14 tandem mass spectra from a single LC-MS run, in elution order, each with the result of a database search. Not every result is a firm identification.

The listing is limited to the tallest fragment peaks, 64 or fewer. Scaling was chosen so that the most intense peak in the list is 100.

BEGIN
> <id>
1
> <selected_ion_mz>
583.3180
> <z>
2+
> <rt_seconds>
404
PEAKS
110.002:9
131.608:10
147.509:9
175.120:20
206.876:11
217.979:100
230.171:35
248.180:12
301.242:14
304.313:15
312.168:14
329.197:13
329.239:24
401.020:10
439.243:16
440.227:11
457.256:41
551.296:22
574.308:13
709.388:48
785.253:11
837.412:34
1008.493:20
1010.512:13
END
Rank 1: [TMT6plex]-VHQDQPGR (more likely than not)
Neutral mass: 1164.621 Da
Identified fragments: 175.120 = y1; 329.197 = y3; 457.256 = y4; 837.412 = y7; 329.239 = b1; 709.388 = b4; 312.168 = y3-NH3; 439.243 = y4-H2O; 440.227 = y4-NH3; 301.242 = a1; 574.308 = prec-H2O++; 230.171 = cleaved tag

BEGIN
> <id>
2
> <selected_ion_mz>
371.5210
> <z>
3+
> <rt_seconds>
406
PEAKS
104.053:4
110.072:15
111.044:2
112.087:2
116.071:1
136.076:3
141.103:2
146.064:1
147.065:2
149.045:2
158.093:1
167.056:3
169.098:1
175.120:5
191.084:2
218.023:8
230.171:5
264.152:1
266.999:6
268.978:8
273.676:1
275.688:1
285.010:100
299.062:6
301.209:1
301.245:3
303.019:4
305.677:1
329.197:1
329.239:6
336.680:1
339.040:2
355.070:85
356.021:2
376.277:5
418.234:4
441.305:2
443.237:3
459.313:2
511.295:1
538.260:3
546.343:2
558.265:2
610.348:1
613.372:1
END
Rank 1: [TMT6plex]-GMHDGGGPR (more likely than not)
Neutral mass: 1111.541 Da
Identified fragments: 175.120 = y1; 329.197 = y3; 443.237 = y5; 558.265 = y6; 418.234 = b2; 158.093 = y1-NH3; 104.053 = M immonium; 110.072 = H immonium; 112.087 = R-NH3 immonium; 230.171 = cleaved tag

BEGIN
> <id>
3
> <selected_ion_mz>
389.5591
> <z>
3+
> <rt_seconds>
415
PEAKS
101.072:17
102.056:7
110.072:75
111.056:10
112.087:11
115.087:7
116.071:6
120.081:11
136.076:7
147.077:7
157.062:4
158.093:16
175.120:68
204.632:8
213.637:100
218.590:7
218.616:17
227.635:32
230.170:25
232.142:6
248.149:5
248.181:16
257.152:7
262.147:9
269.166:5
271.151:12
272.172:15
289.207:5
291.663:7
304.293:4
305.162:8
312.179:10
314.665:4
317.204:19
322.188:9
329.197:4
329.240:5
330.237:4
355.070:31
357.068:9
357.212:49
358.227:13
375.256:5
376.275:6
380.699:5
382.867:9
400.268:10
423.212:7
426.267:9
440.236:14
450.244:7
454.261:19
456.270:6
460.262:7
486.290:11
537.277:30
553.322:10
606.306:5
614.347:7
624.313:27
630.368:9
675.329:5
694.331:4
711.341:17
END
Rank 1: [TMT6plex]-QQQLQHR (about even); alternatively [TMT6plex]-QQQIQHR (less likely)
Neutral mass: 1165.655 Da
Identified fragments (first sequence): 175.120 = y1; 312.179 = y2; 440.236 = y3; 553.322 = y4; 358.227 = b1; 486.290 = b2; 614.347 = b3; 158.093 = y1-NH3; 423.212 = y3-NH3; 330.237 = a1; 101.072 = Q immonium; 110.072 = H immonium; 112.087 = R-NH3 immonium; 230.170 = cleaved tag

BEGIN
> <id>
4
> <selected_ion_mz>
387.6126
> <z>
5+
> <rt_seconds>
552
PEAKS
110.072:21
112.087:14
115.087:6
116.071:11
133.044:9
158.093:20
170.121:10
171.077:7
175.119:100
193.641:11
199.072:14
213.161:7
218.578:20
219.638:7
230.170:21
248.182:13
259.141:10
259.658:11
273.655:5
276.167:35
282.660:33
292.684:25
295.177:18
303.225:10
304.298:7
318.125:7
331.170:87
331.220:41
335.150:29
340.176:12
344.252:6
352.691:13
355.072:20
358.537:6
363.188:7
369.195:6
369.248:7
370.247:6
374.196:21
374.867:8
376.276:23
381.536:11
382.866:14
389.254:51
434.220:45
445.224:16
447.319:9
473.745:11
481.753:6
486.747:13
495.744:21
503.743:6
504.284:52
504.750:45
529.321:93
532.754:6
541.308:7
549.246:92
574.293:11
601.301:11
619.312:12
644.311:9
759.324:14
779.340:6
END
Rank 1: unassigned
Neutral mass: 1933.027 Da

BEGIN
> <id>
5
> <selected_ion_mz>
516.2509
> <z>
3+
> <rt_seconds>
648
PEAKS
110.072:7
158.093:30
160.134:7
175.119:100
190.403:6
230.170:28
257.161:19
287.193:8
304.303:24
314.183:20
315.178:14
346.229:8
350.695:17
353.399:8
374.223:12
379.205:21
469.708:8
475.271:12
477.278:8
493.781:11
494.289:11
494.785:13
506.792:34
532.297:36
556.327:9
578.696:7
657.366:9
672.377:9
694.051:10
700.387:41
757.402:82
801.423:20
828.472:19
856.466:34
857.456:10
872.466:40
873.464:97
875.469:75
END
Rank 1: unknown
Neutral mass: 1545.731 Da

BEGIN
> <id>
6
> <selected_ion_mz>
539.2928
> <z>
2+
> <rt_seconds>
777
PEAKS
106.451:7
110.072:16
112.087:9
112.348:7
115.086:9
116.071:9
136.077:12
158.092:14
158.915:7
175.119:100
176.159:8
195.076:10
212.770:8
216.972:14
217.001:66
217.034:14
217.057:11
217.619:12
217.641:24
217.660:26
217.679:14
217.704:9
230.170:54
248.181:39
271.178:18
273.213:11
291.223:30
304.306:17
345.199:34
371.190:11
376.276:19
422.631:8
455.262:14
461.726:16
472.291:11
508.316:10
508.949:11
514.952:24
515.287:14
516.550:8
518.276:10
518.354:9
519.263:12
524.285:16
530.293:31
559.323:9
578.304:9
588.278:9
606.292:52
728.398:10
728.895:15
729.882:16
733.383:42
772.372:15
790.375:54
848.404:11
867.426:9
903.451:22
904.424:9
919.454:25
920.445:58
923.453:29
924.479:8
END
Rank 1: [TMT6plex]-DSSSPSLR (more likely than not)
Neutral mass: 1076.571 Da
Identified fragments: 175.119 = y1; 472.291 = y4; 559.323 = y5; 733.383 = y7; 345.199 = b1; 519.263 = b3; 606.292 = b4; 790.375 = b6; 903.451 = b7; 158.092 = y1-NH3; 271.178 = y2-NH3; 455.262 = y4-NH3; 588.278 = b4-H2O; 772.372 = b6-H2O; 530.293 = prec-H2O++; 112.087 = R-NH3 immonium; 230.170 = cleaved tag

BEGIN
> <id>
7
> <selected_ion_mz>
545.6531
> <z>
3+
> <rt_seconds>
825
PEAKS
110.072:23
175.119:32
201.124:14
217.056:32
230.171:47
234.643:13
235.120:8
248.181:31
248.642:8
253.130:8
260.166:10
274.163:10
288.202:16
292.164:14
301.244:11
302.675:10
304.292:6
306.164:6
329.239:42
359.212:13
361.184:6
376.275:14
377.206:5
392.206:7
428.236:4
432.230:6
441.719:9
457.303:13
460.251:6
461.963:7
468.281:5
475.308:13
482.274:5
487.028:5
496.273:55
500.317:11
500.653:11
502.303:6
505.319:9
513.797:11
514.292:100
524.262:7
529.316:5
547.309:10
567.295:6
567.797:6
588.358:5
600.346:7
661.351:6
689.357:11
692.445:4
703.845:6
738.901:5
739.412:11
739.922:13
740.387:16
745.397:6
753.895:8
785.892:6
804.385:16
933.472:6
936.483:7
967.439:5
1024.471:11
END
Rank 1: unidentified
Neutral mass: 1633.937 Da
Some peaks fit a peptide that may have been co-isolated: [TMT6plex]-M[Oxidation]PHGYDTQVGER (3+, m/z 545.60): 175.119 = y1; 361.184 = y3; 460.251 = y4; 689.357 = y6; 804.385 = y7; 1024.471 = y9

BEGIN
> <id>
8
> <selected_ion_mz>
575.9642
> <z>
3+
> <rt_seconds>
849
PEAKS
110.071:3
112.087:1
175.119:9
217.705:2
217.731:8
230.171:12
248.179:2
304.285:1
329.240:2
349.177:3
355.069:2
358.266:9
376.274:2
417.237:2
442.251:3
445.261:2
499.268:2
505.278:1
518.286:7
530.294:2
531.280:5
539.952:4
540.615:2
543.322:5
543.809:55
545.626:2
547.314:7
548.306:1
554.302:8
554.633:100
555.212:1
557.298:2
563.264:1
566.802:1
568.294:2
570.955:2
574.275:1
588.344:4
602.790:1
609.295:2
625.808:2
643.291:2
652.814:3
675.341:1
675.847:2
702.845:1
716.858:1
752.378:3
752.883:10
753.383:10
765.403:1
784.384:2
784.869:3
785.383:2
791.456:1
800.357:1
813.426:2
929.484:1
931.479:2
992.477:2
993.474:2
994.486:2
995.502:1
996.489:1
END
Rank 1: not identified
Neutral mass: 1724.871 Da

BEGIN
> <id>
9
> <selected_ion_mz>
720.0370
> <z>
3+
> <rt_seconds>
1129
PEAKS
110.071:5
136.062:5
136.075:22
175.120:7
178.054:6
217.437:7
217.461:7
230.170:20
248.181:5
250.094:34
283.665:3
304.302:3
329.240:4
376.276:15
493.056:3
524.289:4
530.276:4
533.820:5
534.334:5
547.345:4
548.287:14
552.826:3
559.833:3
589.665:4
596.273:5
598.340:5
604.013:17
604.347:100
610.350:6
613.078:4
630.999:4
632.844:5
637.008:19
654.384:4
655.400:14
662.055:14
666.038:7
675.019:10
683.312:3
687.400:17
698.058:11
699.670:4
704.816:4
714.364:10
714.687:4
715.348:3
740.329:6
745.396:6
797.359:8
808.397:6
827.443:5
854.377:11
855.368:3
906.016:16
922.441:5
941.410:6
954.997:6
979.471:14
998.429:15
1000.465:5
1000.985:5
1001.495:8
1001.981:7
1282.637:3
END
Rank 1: [TMT6plex]-EK[TMT6plex]PYQC[Carbamidomethyl]NEC[Carbamidomethyl]DK[TMT6plex] (about even)
Neutral mass: 2157.089 Da
Identified fragments: 376.276 = y1; 552.826 = b5++; 632.844 = b6++; 714.364 = prec-NH3+++; 136.075 = Y immonium; 230.170 = cleaved tag

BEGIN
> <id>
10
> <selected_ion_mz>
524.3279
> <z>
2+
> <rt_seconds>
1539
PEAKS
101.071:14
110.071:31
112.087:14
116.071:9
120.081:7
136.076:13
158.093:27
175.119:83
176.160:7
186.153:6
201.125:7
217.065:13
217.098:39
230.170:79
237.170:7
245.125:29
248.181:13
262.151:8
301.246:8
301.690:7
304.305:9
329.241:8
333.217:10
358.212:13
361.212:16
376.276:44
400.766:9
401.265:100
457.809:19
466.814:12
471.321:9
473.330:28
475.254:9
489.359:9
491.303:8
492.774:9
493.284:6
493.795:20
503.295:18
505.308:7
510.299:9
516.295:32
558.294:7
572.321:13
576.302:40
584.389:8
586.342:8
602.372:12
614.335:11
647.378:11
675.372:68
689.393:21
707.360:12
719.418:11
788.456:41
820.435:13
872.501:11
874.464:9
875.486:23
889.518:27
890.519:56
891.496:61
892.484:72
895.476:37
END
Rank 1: unknown
Neutral mass: 1046.641 Da

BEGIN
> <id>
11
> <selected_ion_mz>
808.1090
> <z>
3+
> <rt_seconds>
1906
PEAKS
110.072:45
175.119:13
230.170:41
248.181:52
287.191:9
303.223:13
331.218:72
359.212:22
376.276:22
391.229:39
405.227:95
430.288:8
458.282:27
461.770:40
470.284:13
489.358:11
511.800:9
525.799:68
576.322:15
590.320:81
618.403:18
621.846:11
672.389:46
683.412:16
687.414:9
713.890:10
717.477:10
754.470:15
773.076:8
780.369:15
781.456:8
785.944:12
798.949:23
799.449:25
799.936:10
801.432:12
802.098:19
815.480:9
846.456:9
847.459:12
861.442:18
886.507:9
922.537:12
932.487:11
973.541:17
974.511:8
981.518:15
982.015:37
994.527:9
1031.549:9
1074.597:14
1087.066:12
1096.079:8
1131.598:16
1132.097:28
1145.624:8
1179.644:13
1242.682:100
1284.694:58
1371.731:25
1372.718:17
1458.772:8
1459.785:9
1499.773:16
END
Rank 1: no peptide assigned
Neutral mass: 2421.305 Da

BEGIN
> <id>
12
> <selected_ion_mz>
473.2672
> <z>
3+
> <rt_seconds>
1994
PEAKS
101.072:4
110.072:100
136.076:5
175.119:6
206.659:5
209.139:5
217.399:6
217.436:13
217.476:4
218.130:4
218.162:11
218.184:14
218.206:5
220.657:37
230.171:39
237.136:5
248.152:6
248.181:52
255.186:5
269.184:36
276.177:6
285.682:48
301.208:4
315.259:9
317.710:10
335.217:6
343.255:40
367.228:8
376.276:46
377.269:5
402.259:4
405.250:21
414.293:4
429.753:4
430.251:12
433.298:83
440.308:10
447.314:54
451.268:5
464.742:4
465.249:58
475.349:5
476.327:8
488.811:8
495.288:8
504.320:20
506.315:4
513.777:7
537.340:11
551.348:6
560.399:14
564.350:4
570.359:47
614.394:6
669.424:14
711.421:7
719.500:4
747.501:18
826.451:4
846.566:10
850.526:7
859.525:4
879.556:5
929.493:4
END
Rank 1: [TMT6plex]-HQPDFIYLR (about even)
Neutral mass: 1416.780 Da
Identified fragments: 175.119 = y1; 451.268 = y3; 564.350 = y4; 711.421 = y5; 826.451 = y6; 367.228 = b1; 495.288 = b2; 248.152 = b2++; 101.072 = Q immonium; 110.072 = H immonium; 136.076 = Y immonium; 230.171 = cleaved tag
Likely co-fragmented peptide: [TMT6plex]-IPPPLVHGK[TMT6plex] (3+, m/z 472.64): 376.276 = y1; 433.298 = y2; 440.308 = b2; 570.359 = y3; 669.424 = y4; 747.501 = b5; 846.566 = b6

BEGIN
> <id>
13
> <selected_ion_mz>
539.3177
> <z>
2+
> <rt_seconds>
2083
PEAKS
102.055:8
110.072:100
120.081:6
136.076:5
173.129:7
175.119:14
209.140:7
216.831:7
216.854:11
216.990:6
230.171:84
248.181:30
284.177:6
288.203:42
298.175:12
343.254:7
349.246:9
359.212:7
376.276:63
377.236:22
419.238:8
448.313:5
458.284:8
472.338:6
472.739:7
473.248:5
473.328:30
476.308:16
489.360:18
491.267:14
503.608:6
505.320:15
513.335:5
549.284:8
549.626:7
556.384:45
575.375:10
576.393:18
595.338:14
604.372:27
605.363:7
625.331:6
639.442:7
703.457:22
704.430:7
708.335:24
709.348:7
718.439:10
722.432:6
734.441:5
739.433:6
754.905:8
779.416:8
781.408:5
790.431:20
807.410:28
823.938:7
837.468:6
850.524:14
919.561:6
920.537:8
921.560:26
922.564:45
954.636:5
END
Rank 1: no peptide assigned
Neutral mass: 1076.621 Da

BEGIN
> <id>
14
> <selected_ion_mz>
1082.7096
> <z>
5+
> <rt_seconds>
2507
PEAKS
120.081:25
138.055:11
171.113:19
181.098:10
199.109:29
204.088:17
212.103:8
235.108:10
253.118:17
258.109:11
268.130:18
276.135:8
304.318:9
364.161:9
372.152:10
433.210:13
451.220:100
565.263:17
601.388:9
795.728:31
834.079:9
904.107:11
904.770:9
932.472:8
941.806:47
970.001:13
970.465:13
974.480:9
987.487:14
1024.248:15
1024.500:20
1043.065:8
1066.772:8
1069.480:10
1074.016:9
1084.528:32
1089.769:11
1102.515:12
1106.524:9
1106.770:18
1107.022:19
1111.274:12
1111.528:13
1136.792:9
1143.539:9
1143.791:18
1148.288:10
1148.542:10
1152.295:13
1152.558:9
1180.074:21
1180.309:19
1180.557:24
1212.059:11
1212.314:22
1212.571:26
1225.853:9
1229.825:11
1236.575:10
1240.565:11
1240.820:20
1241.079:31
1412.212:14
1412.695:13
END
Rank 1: no reliable match
Neutral mass: 5408.512 Da

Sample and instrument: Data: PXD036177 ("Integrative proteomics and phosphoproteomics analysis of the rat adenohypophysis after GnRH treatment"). Species: Rattus norvegicus. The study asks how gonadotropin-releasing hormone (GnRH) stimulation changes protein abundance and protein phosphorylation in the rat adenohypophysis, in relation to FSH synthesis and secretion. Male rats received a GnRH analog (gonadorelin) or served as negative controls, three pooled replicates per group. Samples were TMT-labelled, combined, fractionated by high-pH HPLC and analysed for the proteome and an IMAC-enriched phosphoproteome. Experimental condition: material: adenohypophysis; multiplexed conditions: negative control and GnRH (gonadorelin) treated. Peptides were produced with trypsin as the protease. Acquisition details: instrument Q Exactive HF, fragmentation HCD.